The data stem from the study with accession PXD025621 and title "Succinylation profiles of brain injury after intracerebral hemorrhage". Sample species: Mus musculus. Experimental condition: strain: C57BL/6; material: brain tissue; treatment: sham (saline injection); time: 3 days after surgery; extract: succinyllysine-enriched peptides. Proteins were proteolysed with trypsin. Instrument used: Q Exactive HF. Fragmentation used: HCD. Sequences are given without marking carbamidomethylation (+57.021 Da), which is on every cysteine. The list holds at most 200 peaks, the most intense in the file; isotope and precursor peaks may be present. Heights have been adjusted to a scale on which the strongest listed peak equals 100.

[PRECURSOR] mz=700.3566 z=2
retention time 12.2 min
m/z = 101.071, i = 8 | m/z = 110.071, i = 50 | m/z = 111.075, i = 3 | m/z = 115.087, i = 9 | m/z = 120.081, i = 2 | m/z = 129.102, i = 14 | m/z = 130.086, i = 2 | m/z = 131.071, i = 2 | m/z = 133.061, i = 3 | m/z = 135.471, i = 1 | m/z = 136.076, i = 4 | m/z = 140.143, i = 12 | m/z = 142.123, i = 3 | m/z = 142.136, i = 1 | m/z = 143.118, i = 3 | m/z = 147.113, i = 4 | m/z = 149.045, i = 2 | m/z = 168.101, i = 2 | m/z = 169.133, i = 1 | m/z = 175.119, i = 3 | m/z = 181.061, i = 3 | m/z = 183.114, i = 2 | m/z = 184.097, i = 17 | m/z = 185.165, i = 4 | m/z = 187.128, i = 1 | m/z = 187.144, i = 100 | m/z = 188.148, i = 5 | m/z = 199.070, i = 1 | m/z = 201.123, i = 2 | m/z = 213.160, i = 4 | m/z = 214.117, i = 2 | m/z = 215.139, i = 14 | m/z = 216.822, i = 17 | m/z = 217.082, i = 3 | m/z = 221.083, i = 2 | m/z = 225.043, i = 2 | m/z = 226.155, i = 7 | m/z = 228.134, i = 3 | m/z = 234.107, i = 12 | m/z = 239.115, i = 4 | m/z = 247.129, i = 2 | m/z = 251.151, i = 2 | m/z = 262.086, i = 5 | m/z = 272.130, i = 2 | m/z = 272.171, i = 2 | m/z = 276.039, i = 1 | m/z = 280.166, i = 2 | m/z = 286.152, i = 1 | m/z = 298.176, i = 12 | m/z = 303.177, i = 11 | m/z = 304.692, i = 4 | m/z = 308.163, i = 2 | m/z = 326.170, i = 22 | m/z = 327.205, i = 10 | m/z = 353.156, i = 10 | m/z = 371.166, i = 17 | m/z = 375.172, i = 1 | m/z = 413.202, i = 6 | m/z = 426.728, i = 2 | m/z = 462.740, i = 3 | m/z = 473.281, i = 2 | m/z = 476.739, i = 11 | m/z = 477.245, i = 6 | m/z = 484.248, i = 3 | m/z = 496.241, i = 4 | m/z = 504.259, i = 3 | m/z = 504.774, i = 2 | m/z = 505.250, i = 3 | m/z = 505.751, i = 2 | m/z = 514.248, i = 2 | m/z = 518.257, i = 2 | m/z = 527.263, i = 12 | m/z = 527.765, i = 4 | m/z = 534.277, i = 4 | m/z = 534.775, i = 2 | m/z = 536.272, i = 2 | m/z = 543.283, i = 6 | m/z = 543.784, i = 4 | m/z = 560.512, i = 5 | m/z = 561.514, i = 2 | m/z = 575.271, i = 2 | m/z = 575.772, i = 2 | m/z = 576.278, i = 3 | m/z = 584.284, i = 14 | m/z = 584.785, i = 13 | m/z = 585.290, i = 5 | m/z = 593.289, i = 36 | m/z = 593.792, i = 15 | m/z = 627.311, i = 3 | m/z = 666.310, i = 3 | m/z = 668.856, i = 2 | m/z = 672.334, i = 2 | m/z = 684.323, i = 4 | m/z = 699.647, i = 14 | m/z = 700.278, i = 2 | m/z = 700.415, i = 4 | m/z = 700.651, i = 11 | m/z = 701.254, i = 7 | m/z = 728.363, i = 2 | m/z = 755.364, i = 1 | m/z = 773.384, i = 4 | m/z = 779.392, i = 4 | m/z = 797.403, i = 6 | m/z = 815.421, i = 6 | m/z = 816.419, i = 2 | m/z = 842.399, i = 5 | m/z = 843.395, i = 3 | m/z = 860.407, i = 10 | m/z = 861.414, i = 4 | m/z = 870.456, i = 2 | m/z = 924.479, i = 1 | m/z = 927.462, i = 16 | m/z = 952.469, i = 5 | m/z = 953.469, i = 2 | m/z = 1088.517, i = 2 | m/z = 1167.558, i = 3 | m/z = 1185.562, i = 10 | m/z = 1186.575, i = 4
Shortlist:
1. TIPK[+100.0160]STSTLHTN 90%
Error: -0.3 ppm
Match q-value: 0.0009
Neutral mass: 1398.699 Da
Assigned peaks: 187.144 (a2+); 110.071 (immonium H); 593.289 (y10++); 326.170 (internal PK[+100.0160]); 371.166 (y3+); 593.792 (y10++ isotope); 584.284 (y10-H2O++); 215.139 (b2+); 584.785 (y10-H2O++ isotope); 234.107 (y2+); 298.176 (internal PK[+100.0160]-CO); 860.407 (y8+); 1185.562 (y10+); 353.156 (y3-H2O+); 815.421 (b7+); 797.403 (b7-H2O+); 413.202 (internal PK[+100.0160]S); 842.399 (y8-H2O+); 585.290 (y10-H2O++ 2nd isotope); 188.148 (a2+ isotope); 1186.575 (y10+ isotope); 861.414 (y8+ isotope); 239.115 (internal HT); 773.384 (y7+); 217.082 (y2-NH3+); 133.061 (y1+); 111.075 (immonium H isotope); 484.248 (y4+); 1167.558 (y10-H2O+); 251.151 (internal LH); 816.419 (b7+ isotope); 672.334 (y6+); 514.248 (internal PK[+100.0160]ST); 1088.517 (y9+); 755.364 (y7-H2O+)